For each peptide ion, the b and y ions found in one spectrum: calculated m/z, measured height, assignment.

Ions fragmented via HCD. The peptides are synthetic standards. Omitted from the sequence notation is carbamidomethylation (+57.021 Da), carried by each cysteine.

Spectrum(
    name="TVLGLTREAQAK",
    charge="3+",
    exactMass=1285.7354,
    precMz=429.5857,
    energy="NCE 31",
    peaks=[(147.113, 0.120, "y1"), (201.123, 0.200, "b2"), (218.150, 0.130, "y2"), (346.208, 0.010, "y3"), (402.222, 0.030, "y7++"), (417.246, 0.030, "y4"), (458.764, 0.040, "y8++"), (487.275, 0.370, "y9++"), (535.304, 0.050, "b10++"), (543.817, 1.000, "y10++"), (593.351, 0.050, "y11++"), (702.389, 0.010, "y6"), (803.437, 0.040, "y7"), (870.504, 0.070, "b8"), (916.521, 0.030, "y8"), (973.543, 0.070, "y9")]
)

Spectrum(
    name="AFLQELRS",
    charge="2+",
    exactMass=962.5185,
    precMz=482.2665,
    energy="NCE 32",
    peaks=[(106.050, 0.020, "y1"), (219.113, 0.430, "b2"), (262.151, 0.060, "y2"), (332.197, 0.050, "b3"), (373.214, 0.060, "y6++"), (375.235, 0.200, "y3"), (446.748, 0.020, "y7++"), (504.278, 0.400, "y4"), (632.336, 0.940, "y5"), (745.420, 1.000, "y6"), (892.489, 0.050, "y7")]
)

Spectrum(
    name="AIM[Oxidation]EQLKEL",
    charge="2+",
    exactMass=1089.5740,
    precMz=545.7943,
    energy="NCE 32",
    peaks=[(132.102, 0.330, "y1"), (185.128, 0.530, "b2"), (332.164, 0.290, "b3"), (389.239, 0.550, "y3"), (453.734, 0.180, "y7++"), (461.206, 0.110, "b4"), (480.247, 0.060, "b8++"), (502.324, 0.320, "y4"), (510.276, 0.070, "y8++"), (589.265, 0.210, "b5"), (630.382, 0.150, "y5"), (702.349, 0.200, "b6"), (759.425, 0.280, "y6"), (906.460, 1.000, "y7"), (959.487, 0.140, "b8")]
)

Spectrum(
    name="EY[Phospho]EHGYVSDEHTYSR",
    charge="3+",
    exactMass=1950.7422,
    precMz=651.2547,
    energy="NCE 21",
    peaks=[(332.164, 0.260, "y5++"), (396.685, 1.000, "y6++"), (425.214, 0.070, "y3"), (454.199, 0.070, "y7++"), (497.715, 0.150, "y8++"), (502.122, 0.050, "b3"), (526.262, 0.210, "y4"), (547.249, 0.210, "y9++"), (628.781, 0.070, "y10++"), (657.291, 0.850, "y11++"), (663.321, 0.070, "y5"), (713.751, 0.190, "b11++"), (725.821, 0.310, "y12++"), (764.275, 0.130, "b12++"), (790.342, 0.220, "y13++"), (1160.393, 0.380, "b9"), (1289.436, 0.060, "b10")]
)

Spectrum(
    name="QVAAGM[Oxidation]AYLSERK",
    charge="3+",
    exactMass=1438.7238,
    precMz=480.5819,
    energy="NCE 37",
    peaks=[(147.113, 0.060, "y1"), (228.134, 0.050, "b2"), (260.148, 0.030, "y4++"), (299.171, 0.030, "b3"), (303.214, 0.180, "y2"), (316.690, 0.040, "y5++"), (398.222, 0.060, "y6++"), (427.230, 0.070, "b5"), (432.257, 0.110, "y3"), (433.740, 0.070, "y7++"), (507.258, 0.060, "y8++"), (519.289, 0.920, "y4"), (535.769, 0.130, "y9++"), (571.287, 0.070, "y10++"), (574.265, 0.030, "b6"), (606.806, 0.020, "y11++"), (632.373, 1.000, "y5"), (645.302, 0.020, "b7"), (795.436, 0.520, "y6"), (866.473, 0.470, "y7"), (1070.530, 0.030, "y9")]
)

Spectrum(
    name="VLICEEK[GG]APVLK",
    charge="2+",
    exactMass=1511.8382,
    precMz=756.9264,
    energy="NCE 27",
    peaks=[(147.113, 0.280, "y1"), (213.160, 0.730, "b2"), (260.197, 0.190, "y2"), (326.244, 0.130, "b3"), (359.265, 0.030, "y3"), (456.318, 0.650, "y4"), (486.274, 0.050, "b4"), (527.355, 0.320, "y5"), (594.308, 0.620, "y9++"), (615.317, 0.040, "b5"), (650.850, 1.000, "y10++"), (683.874, 0.040, "b11++"), (707.392, 0.200, "y11++"), (744.360, 0.060, "b6"), (769.493, 0.240, "y6"), (898.536, 0.300, "y7"), (986.498, 0.080, "b7"), (1027.578, 0.440, "y8"), (1057.535, 0.160, "b8"), (1187.609, 0.870, "y9"), (1253.656, 0.060, "b10"), (1300.693, 0.300, "y10"), (1366.740, 0.080, "b11"), (1413.777, 0.020, "y11")]
)

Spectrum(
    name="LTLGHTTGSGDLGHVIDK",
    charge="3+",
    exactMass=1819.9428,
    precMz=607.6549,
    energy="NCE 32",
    peaks=[(147.113, 0.560, "y1"), (215.139, 0.750, "b2"), (262.140, 0.690, "y2"), (306.179, 0.390, "y5++"), (312.179, 0.110, "b6++"), (334.690, 0.360, "y6++"), (375.224, 0.550, "y3"), (385.245, 0.050, "b4"), (391.232, 0.550, "y7++"), (448.745, 0.100, "y8++"), (474.292, 0.430, "y4"), (477.256, 0.140, "y9++"), (520.754, 0.200, "b11++"), (522.303, 0.190, "b5"), (549.283, 0.190, "y11++"), (599.807, 0.150, "y12++"), (611.351, 0.280, "y5"), (623.351, 0.120, "b6"), (650.331, 0.240, "y13++"), (668.373, 1.000, "y6"), (674.336, 0.410, "b14++"), (718.860, 0.350, "y14++"), (723.870, 0.200, "b15++"), (747.371, 0.470, "y15++"), (780.412, 0.070, "b16++"), (781.457, 0.330, "y7"), (803.913, 0.510, "y16++"), (837.926, 0.160, "b17++"), (854.437, 0.410, "y17++"), (868.452, 0.040, "b9"), (896.484, 0.100, "y8"), (925.474, 0.080, "b10"), (953.505, 0.160, "y9"), (1040.501, 0.550, "b11"), (1097.559, 0.230, "y11"), (1198.606, 0.190, "y12"), (1210.606, 0.140, "b13"), (1299.654, 0.170, "y13"), (1347.665, 0.010, "b14")]
)

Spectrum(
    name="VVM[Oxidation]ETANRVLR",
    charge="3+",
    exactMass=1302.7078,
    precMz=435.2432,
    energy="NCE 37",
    peaks=[(175.119, 1.000, "y1"), (199.144, 0.186, "b2"), (288.203, 0.116, "y2"), (329.211, 0.023, "y5++"), (364.730, 0.093, "y6++"), (387.271, 0.116, "y3"), (415.254, 0.604, "y7++"), (479.775, 0.651, "y8++"), (553.293, 0.419, "y9++"), (602.827, 0.070, "y10++"), (829.500, 0.023, "y7")]
)

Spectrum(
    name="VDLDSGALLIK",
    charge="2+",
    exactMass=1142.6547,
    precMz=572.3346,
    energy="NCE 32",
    peaks=[(147.113, 0.140, "y1"), (215.103, 0.710, "b2"), (260.197, 0.160, "y2"), (328.187, 0.060, "b3"), (373.281, 0.180, "y3"), (443.214, 0.060, "b4"), (486.365, 0.120, "y4"), (557.402, 0.050, "y5"), (614.424, 0.270, "y6"), (658.304, 0.010, "b7"), (701.456, 0.810, "y7"), (771.388, 0.020, "b8"), (816.483, 1.000, "y8"), (929.567, 0.740, "y9"), (1044.594, 0.650, "y10")]
)

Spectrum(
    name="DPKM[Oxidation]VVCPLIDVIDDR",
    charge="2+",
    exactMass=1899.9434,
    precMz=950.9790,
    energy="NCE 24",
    peaks=[(175.119, 0.040, "y1"), (290.146, 0.060, "y2"), (341.182, 0.040, "b3"), (405.173, 0.020, "y3"), (488.217, 0.020, "b4"), (587.286, 0.040, "b5"), (617.325, 0.040, "y5"), (686.354, 0.070, "b6"), (732.352, 0.030, "y6"), (780.892, 0.020, "y13++"), (844.939, 0.130, "y14++"), (845.436, 0.150, "y7"), (846.385, 0.040, "b7"), (893.466, 1.000, "y15++"), (1055.573, 0.120, "y9"), (1169.606, 0.030, "b10"), (1215.604, 0.110, "y10"), (1314.672, 0.080, "y11"), (1413.741, 0.040, "y12"), (1496.785, 0.030, "b13"), (1560.776, 0.030, "y13"), (1611.812, 0.020, "b14")]
)

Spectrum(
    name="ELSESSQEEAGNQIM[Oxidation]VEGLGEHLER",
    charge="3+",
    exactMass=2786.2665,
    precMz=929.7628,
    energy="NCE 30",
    peaks=[(175.119, 0.310, "y1"), (243.134, 0.260, "b2"), (304.162, 0.230, "y2"), (417.246, 0.090, "y3"), (455.741, 0.100, "y8++"), (459.209, 0.060, "b4"), (520.262, 0.110, "y9++"), (554.305, 0.410, "y4"), (643.314, 0.110, "y11++"), (683.347, 0.190, "y5"), (699.856, 0.110, "y12++"), (740.369, 0.790, "y6"), (820.907, 0.100, "y14++"), (849.417, 0.390, "y15++"), (853.453, 0.280, "y7"), (884.936, 0.230, "y16++"), (910.474, 1.000, "y8"), (949.457, 0.280, "y17++"), (1013.979, 0.420, "y18++"), (1039.517, 0.840, "y9"), (1078.008, 0.100, "y19++"), (1121.524, 0.200, "y20++"), (1138.585, 0.600, "y10"), (1165.040, 0.260, "y21++"), (1229.561, 0.080, "y22++"), (1242.563, 0.200, "b23++"), (1273.077, 0.100, "y23++"), (1285.620, 0.450, "y11"), (1398.705, 0.200, "y12")]
)

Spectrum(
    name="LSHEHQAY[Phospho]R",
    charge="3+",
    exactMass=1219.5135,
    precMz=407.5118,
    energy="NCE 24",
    peaks=[(175.119, 0.030, "y1"), (201.123, 0.080, "b2"), (302.646, 0.090, "b5++"), (309.126, 0.020, "y4++"), (418.149, 0.030, "y2"), (442.177, 0.090, "y6++"), (489.186, 0.110, "y3"), (510.706, 0.340, "y7++"), (554.222, 1.000, "y8++"), (604.284, 0.030, "b5"), (617.244, 0.030, "y4"), (754.303, 0.040, "y5"), (883.346, 0.030, "y6")]
)

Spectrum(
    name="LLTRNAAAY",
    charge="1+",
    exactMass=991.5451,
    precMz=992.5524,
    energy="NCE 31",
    peaks=[(227.175, 0.340, "b2"), (328.223, 0.180, "b3"), (484.324, 1.000, "b4"), (598.367, 0.440, "b5"), (665.337, 0.160, "y6"), (669.404, 0.180, "b6"), (740.441, 0.300, "b7"), (766.384, 0.190, "y7"), (811.478, 0.990, "b8")]
)

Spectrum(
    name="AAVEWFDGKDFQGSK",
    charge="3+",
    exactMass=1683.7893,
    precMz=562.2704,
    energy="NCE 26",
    peaks=[(143.081, 0.280, "b2"), (147.113, 0.020, "y1"), (234.145, 0.010, "y2"), (242.150, 0.110, "b3"), (291.166, 0.040, "y3"), (371.193, 0.040, "b4"), (419.225, 0.020, "y4"), (433.722, 0.100, "y8++"), (491.235, 0.060, "y9++"), (557.272, 0.010, "b5"), (564.770, 0.240, "y10++"), (566.293, 0.050, "y5"), (657.809, 0.860, "y11++"), (681.320, 0.060, "y6"), (722.331, 0.980, "y12++"), (771.865, 1.000, "y13++"), (807.383, 0.220, "y14++"), (866.437, 0.070, "y8"), (981.464, 0.090, "y9"), (1128.532, 0.070, "y10"), (1314.611, 0.020, "y11")]
)